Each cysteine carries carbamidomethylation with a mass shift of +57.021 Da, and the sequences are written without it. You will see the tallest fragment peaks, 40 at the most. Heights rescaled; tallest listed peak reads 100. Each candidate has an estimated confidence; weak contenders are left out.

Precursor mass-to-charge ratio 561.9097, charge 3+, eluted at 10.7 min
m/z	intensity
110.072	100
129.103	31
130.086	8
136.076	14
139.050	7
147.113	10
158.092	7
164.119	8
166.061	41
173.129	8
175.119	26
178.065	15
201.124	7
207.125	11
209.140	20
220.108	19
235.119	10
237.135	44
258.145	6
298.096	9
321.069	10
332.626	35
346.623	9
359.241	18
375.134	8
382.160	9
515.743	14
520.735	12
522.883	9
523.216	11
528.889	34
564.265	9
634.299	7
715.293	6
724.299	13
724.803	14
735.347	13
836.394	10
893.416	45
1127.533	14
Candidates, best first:
  VHCCPHGTTCDLAR (confidence 99%)
Chemical formula: C66H106N24O22S3; Calculated mass: 1682.7076 Da; Intensity explained: 62%; Backbone bonds with an ion: 10 of 13; Protein: Progranulin (PAL_GLEAN10004241, L5KTN6); Order not fixed by the main ion series: C10-D11, L12-A13
Explained peaks: 175.119: y1, 359.241: y3, 634.299: y5, 735.347: y6, 836.394: y7, 893.416: y8, 515.743: y9^2, 1127.533: y10, 564.265: y10^2, 724.299: y12^2, 528.889: y13^3, 237.135: b2, 158.092: y1-NH3, 715.293: y12-H2O^2, 209.140: a2, 207.125: int(PH-CO), 235.119: int(PH), 298.096: int(HC), 321.069: int(CC), 110.072: H immonium, 724.803: y12^2 iso1

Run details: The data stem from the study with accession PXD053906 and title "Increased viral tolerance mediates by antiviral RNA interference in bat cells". Organism: Pteropus alecto. The sample: strain: PaKi (bat kidney cell line); material: cell lysate immunoprecipitate; treatment: Sindbis virus (SINV-GFP) infection; dose: MOI 0.5; time: 24 h post infection; extract: IgG control pull-down. Cleaved with trypsin. Acquisition: HCD on Q Exactive HF.